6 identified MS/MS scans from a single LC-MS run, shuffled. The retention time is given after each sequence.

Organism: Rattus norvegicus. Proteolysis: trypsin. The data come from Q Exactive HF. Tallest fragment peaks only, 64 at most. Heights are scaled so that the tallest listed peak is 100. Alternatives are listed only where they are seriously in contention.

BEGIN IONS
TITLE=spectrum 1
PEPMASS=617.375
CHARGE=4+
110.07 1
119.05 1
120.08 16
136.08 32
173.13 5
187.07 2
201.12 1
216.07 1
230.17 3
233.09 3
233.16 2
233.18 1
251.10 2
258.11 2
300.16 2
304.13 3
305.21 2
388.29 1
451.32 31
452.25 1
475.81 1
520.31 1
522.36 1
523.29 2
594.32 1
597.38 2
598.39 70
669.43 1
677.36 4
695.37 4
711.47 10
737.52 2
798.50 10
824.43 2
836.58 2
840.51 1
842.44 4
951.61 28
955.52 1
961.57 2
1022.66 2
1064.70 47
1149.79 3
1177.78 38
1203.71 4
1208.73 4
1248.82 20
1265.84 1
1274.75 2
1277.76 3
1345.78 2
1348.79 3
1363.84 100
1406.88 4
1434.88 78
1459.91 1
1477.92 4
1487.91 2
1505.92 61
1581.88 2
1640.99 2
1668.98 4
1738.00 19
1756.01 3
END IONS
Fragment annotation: imm(F) = 120.08 | imm(Y) = 136.08 | internal SI-CO = 173.13 | internal AD = 187.07 | internal SI = 201.12 | internal YS-H2O = 233.09 | internal YS = 251.10 | internal ADA = 258.11 | internal IAD = 300.16 | cleaved tag = 305.21 | y1 = 451.32 | y2 = 598.39 | y3 = 711.47 | b1 = 737.52 | y4 = 798.50 | b2 = 836.58 | b3 = 951.61 | y5 = 961.57 | b4 = 1064.70 | a5 = 1149.79 | b5 = 1177.78 | b6 = 1248.82 | b7 = 1363.84 | a8 = 1406.88 | b8 = 1434.88 | a9 = 1477.92 | b9-H2O = 1487.91 | b9 = 1505.92 | a10 = 1640.99 | b10 = 1668.98 | b11-H2O = 1738.00 | b11 = 1756.01
Call: (tmtpro)-K(tmtpro)VDIIADAAYSIFK(tmtpro), very strong, 99%
RT: 94.2 min

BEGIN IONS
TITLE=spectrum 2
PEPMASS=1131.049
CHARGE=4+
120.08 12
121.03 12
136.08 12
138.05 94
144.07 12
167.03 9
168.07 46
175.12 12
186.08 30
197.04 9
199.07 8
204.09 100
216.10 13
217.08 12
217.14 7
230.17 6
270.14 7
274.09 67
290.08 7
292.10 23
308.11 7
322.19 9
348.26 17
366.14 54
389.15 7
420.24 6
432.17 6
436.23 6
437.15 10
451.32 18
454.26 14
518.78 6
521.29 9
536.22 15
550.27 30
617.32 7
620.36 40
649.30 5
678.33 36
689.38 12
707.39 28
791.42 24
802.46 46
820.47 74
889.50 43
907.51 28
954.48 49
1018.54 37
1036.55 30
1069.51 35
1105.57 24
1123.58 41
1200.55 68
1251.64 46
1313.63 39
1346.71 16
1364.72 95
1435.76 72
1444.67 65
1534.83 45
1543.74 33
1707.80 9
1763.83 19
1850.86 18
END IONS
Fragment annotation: imm(F) = 120.08 | imm(Y) = 136.08 | y1 = 175.12 | internal SE-H2O = 199.07 | internal SQ = 216.10 | internal SE = 217.08 | internal C(cam)E = 290.08 | internal FC(cam) = 308.11 | y2 = 322.19 | internal C(cam)EV = 389.15 | b1 = 420.24 | internal SESQ = 432.17 | y3 = 436.23 | internal FC(cam)E = 437.15 | b2 = 521.29 | internal VFC(cam)E = 536.22 | y4 = 550.27 | b3 = 620.36 | y5 = 678.33 | b4-H2O = 689.38 | b4 = 707.39 | y6 = 791.42 | b5-H2O = 802.46 | b5 = 820.47 | b6-H2O = 889.50 | b6 = 907.51 | y7 = 954.48 | b7-H2O = 1018.54 | b7 = 1036.55 | y8 = 1069.51 | b8-H2O = 1105.57 | b8 = 1123.58 | y9 = 1200.55 | b9 = 1251.64 | y10 = 1313.63 | b10-H2O = 1346.71 | b10 = 1364.72 | b11 = 1435.76 | y11 = 1444.67 | b12 = 1534.83 | y12 = 1543.74 | y14 = 1763.83 | y15 = 1850.86
Call: (tmtpro)-DTVSISESQLAVFC(cam)EVLTMQQSGYVMLMDYLQNNFR, very strong, 99%
RT: 108.4 min

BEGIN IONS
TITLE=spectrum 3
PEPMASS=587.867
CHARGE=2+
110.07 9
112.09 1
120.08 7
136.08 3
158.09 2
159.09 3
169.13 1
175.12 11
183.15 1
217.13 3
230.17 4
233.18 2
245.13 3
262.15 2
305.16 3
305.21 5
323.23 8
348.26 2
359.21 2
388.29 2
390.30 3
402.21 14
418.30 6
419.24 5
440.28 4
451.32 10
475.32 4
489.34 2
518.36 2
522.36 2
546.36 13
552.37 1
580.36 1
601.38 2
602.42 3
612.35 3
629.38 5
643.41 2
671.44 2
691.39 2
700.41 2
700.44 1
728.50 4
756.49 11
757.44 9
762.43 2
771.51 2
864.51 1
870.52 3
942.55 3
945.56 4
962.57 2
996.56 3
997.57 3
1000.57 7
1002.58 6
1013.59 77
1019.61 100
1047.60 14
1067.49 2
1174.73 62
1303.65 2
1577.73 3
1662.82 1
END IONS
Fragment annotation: imm(R-NH3) = 112.09 | imm(F) = 120.08 | y1-NH3 = 158.09 | y1 = 175.12 | y2-NH3 = 305.16 | cleaved tag = 305.21 | a1 = 390.30 | y3-NH3 = 402.21 | b1 = 418.30 | y3 = 419.24 | b2 = 475.32 | a3 = 518.36 | b3 = 546.36 | y5-NH3 = 612.35 | y5 = 629.38 | b4 = 643.41 | y6 = 700.41 | a5 = 728.50 | b5 = 756.49 | y7 = 757.44 | precursor = 1174.73
Call: (tmtpro)-LGAPLPFR, very strong, 99%
RT: 72.6 min

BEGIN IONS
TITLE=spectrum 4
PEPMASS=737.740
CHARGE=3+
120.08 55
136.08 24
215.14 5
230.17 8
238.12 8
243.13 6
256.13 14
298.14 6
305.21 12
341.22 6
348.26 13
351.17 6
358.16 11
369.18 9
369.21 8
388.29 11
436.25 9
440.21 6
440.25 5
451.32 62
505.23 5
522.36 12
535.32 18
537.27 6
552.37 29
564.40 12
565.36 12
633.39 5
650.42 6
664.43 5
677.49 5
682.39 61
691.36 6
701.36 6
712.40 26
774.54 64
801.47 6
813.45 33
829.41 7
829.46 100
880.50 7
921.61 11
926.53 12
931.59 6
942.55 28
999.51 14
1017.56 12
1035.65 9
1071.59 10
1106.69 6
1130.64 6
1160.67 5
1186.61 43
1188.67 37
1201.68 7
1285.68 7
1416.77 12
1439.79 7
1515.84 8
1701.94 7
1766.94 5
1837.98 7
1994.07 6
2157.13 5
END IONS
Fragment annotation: imm(F) = 120.08 | internal LT = 215.14 | internal LE = 243.13 | cleaved tag = 305.21 | internal LED = 358.16 | b1 = 436.25 | y1 = 451.32 | internal FLED = 505.23 | b2 = 535.32 | internal FFLE = 537.27 | y2 = 552.37 | b3 = 682.39 | y3 = 712.40 | a4 = 801.47 | y4 = 813.45 | b4 = 829.46 | y5 = 926.53 | b5 = 942.55 | b6 = 1071.59 | b7 = 1186.61 | b8 = 1285.68
Call: (tmtpro)-MVFFLEDVLTC(cam)TK(tmtpro), very strong, 99%
RT: 105.4 min

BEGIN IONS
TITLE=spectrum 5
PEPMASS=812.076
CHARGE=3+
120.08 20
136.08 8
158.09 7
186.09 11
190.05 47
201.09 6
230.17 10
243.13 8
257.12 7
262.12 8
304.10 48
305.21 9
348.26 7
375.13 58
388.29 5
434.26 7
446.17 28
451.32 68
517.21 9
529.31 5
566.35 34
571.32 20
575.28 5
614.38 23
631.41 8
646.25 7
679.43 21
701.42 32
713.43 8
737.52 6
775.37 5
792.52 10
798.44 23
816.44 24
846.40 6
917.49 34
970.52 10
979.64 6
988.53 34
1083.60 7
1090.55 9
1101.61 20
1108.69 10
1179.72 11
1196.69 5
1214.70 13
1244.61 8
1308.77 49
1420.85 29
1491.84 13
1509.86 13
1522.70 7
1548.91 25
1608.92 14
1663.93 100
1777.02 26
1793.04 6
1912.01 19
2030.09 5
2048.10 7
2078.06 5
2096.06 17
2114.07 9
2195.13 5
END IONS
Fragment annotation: imm(F) = 120.08 | imm(Y) = 136.08 | internal NA-CO = 158.09 | internal NA = 186.09 | b1 = 190.05 | internal AE = 201.09 | internal NAA = 257.12 | internal FN = 262.12 | b2 = 304.10 | cleaved tag = 305.21 | b3 = 375.13 | b4 = 446.17 | y1 = 451.32 | b5 = 517.21 | y2 = 614.38 | b6 = 646.25 | y3 = 701.42 | y4 = 816.44 | y5 = 917.49 | y6-H2O = 970.52 | y6 = 988.53 | y7-H2O = 1083.60 | y7 = 1101.61 | y8-H2O = 1196.69 | y8 = 1214.70
Call: (ac)-M(ox)NAAAEAEFNILLATDSYK(tmtpro), very strong, 99%
RT: 103.8 min

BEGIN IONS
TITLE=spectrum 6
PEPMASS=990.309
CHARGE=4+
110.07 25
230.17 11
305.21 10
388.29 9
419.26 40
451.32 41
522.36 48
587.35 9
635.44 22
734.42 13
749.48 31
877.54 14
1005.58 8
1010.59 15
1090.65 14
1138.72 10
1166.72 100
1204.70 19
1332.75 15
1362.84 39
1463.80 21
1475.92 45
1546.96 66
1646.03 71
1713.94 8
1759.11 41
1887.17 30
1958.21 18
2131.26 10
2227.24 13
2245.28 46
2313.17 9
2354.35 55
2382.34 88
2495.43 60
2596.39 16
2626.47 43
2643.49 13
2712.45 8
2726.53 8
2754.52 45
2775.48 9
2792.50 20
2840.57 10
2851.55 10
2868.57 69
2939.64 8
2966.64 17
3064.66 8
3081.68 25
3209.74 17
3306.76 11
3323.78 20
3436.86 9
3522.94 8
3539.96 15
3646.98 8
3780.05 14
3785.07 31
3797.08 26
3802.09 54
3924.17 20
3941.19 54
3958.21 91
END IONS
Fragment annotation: imm(H) = 110.07 | cleaved tag = 305.21 | b1 = 419.26 | y1 = 451.32 | y2 = 522.36 | b3 = 587.35 | y3 = 635.44 | b4 = 734.42 | y4 = 749.48 | y5 = 877.54 | y7 = 1090.65 | a5 = 1138.72 | b5 = 1166.72 | y8 = 1204.70 | y9 = 1332.75 | b7 = 1362.84 | y10 = 1463.80 | b8 = 1475.92 | b9 = 1546.96 | b10 = 1646.03 | y12 = 1713.94 | b11 = 1759.11 | b12 = 1887.17 | b13 = 1958.21 | b16 = 2245.28 | y18 = 2313.17 | a17 = 2354.35 | b17 = 2382.34 | b18 = 2495.43 | y21 = 2596.39 | b19 = 2626.47 | a20 = 2726.53 | b20 = 2754.52 | y23-NH3 = 2775.48 | y23 = 2792.50 | a21 = 2840.57 | b21-NH3 = 2851.55 | b21 = 2868.57 | b23-NH3 = 3064.66 | b23 = 3081.68 | b24 = 3209.74 | b25-NH3 = 3306.76 | b25 = 3323.78 | b26 = 3436.86 | y27-NH3 = 3522.94 | y27 = 3539.96 | precursor = 3958.21
Call: (tmtpro)-NPAFK(tmtpro)PVLAVIQAGDDHLMQNVNQNLAK(tmtpro), very strong, 99%
RT: 90.4 min